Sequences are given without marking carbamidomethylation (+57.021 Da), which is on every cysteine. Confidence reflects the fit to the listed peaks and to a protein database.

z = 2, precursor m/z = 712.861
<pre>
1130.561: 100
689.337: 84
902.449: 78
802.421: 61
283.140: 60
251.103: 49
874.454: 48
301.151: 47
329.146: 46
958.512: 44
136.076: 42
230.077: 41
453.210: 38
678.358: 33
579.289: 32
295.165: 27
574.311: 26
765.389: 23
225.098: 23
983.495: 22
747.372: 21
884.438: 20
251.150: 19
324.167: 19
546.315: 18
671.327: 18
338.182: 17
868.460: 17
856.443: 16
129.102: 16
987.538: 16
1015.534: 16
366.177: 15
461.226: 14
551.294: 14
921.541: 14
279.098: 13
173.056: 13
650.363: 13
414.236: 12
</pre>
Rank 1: GDGVIHVSHIDYL - 99%
Mods: none; Theoretical neutral mass: 1423.7096 Da; Matched intensity: 69%; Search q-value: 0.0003; Protein: Acetyl-CoA hydrolase (acer-1, Q18599); Protein's organism: Caenorhabditis elegans; Precursor neutral mass: 1423.707 Da
Labelled peaks: 295.165 y2 | 747.372 y6 | 983.495 y8 | 173.056 b2 | 230.077 b3 | 329.146 b4 | 579.289 b6 | 678.358 b7 | 765.389 b8 | 902.449 b9 | 1015.534 b10 | 1130.561 b11 | 884.438 b9-H2O | 301.151 a4 | 551.294 a6 | 650.363 a7 | 874.454 a9 | 987.538 a10 | 225.098 internal SH | 251.103 internal DY-CO | 251.150 internal IH | 279.098 internal DY | 324.167 internal HVS | 338.182 internal SHI | 366.177 internal HID | 453.210 internal SHID | 461.226 internal HVSH | 136.076 Y immonium

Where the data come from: Taxonomy: Caenorhabditis elegans. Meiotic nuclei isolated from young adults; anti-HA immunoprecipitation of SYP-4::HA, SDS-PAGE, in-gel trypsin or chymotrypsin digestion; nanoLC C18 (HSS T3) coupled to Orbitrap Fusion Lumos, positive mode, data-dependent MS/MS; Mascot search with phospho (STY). Conditions of this sample: strain: syp-4::ha(ie29); gfp::cosa-1(meIs8); genotype: HA-tagged SYP-4, GFP-tagged COSA-1; material: meiotic nuclei from germline; time: young adult (48 hours after L1); medium: peptone-enriched nematode growth medium with E. coli OP50; treatment: bait: anti-HA antibody (SYP-4::HA); extract: anti-HA immunoprecipitation, in-gel digestion. The protease here was chymotrypsin.